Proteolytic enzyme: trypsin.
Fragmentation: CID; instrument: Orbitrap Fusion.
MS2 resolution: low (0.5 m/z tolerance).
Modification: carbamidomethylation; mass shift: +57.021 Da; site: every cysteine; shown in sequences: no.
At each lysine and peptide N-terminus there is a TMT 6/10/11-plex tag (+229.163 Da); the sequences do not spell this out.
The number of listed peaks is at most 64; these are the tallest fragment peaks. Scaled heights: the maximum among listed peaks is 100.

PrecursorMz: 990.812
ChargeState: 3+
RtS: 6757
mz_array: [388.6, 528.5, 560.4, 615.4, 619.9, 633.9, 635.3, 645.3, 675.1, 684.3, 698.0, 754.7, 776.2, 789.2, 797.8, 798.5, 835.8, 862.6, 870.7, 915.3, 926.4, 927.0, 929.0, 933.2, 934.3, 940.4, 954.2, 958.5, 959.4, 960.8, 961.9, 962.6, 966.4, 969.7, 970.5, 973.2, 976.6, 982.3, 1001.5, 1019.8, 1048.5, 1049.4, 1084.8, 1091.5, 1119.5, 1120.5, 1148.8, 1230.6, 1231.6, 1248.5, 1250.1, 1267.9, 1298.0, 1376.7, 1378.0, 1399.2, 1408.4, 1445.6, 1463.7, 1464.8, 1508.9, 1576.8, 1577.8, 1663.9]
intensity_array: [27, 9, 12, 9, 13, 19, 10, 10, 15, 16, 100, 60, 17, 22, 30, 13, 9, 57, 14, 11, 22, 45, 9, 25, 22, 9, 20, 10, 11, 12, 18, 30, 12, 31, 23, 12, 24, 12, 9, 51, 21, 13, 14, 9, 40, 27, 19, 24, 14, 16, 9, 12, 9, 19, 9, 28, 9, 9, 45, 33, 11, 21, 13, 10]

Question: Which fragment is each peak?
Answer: 560.4: b7(2+) or y9(2+) | 633.9: b8(2+) | 698.0: b9(2+) | 754.7: b10(2+) | 789.2: y13(2+) or b11-18(2+) | 862.6: b12(2+) | 926.4: y15(2+) or b13(2+) | 1019.8: b15(2+) | 1048.5: y8 | 1049.4: y8 iso1 | 1119.5: y9 | 1120.5: y9 iso1 | 1148.8: b17(2+) | 1230.6: y10-17 | 1231.6: y10-17 iso1 | 1298.0: y21(2+) | 1376.7: y11 or b9-18 | 1463.7: y12 | 1464.8: y12 iso1 | 1576.8: y13 | 1577.8: y13 iso1

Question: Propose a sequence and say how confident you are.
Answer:
1) FRQDELTFQISEQADEEEEIER (99%)

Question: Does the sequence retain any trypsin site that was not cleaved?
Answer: After R2; 1 in total.